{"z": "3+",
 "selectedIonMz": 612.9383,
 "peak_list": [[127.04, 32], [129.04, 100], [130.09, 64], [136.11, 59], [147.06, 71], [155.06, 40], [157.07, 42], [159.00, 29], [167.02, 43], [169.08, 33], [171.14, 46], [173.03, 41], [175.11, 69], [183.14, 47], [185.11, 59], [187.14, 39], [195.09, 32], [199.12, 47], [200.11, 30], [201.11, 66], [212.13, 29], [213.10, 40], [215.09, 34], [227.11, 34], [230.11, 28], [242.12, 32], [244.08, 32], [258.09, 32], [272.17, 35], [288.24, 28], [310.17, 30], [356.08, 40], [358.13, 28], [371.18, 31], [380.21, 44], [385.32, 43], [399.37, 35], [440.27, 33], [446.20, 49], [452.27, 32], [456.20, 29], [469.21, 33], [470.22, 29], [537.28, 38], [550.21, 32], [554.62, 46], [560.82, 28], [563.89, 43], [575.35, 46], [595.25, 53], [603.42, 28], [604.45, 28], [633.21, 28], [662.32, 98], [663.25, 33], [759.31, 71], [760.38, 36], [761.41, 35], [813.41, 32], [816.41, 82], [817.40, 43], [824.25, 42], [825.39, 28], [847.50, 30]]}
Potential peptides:
- ADAQT[Phospho]PEEVGPSEASLR (prob. 0.99)
Mods: phosphorylation on T5
Elemental formula: C72H118N21O33P
Error: -0.4 ppm
Matched intensity: 29%
Bonds covered: 9 of 16
Protein match: Vacuolar ATPase assembly protein VMA22 (Vma22, Q8VE99)
Location: 86-102
Precursor neutral mass: 1835.793 Da
Stretches of unproven order: A1-D2, Q4-V9, A14-S15
Peak annotations: 175.11 is y1 +R, 288.24 is y2 +L, 446.20 is y4 +AS, 575.35 is y5 +E, 662.32 is y6 +S, 759.31 is y7 +P, 816.41 is y8 +G, 187.14 is b2 +AD, 258.09 is b3 +A, 157.07 is y1-H2O, 469.21 is b5-H3PO4, 159.00 is a2, 230.11 is a3, 358.13 is a4 or y3-NH3, 663.25 is y6 iso1, 760.38 is y7 iso1, 817.40 is y8 iso1

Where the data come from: The sample is from Mus musculus. The instrument used was Orbitrap Fusion Lumos. Fragment m/z values are accurate only to about 0.5.